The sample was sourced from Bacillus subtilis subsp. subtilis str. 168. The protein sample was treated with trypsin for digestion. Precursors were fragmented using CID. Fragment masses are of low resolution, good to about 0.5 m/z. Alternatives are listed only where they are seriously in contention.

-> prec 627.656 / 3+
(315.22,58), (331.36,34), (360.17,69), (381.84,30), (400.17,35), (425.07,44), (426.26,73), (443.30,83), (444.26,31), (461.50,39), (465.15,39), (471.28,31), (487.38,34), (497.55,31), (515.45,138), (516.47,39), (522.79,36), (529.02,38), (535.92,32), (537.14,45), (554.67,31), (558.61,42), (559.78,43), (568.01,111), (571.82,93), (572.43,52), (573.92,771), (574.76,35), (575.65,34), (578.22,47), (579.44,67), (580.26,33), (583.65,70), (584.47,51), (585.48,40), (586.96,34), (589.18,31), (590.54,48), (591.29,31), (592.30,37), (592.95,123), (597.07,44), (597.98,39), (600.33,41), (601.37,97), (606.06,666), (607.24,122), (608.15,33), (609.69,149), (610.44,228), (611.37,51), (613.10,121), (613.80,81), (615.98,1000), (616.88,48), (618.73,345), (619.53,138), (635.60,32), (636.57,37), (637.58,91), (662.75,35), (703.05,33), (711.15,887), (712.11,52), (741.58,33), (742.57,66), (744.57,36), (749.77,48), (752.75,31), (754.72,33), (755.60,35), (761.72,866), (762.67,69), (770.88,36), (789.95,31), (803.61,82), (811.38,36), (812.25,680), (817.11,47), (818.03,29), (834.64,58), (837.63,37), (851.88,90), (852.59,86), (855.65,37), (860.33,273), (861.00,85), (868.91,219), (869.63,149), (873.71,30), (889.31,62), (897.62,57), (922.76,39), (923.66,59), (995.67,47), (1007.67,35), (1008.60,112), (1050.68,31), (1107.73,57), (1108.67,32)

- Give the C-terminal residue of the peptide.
  Lysine, symbol K.

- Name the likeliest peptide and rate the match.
  SGNTTFMIGVEDIRVNK, confident

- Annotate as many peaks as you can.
  711.15 [y12²⁺]; 761.72 [y13²⁺ or b14²⁺]; 812.25 [y14²⁺]; 868.91 [y15²⁺]; 515.45 [y9²⁺]; 1008.60 [b10]; 571.82 [y10²⁺]; 637.58 [y11²⁺]; 852.59 [b8]; 443.30 [b5-H2O]; 744.57 [y6]

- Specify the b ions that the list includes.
  b8 and b10.

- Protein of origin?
  Cyclic di-AMP receptor A (darA, P37538), residues 39 to 55.

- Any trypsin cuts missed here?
  1 altogether: after R14.